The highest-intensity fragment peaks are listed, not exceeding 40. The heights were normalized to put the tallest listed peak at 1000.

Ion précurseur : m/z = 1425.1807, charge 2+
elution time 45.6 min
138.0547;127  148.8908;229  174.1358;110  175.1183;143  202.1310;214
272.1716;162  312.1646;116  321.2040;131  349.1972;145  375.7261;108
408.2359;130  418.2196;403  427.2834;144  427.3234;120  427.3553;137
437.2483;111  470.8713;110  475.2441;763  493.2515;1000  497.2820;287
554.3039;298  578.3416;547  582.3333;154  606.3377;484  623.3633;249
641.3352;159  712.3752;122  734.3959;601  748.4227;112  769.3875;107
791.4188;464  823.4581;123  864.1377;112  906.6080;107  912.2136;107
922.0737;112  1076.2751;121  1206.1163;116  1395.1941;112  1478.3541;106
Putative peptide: unassigned

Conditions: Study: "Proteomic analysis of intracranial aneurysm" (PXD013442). Organism of origin: Homo sapiens. Experimental condition: material: brain vessel tissue; groups in itraq mix: control and three intracranial aneurysm subgroups (pooled). Digestion: trypsin. The instrument in this experiment was LTQ Orbitrap; ions were fragmented by HCD.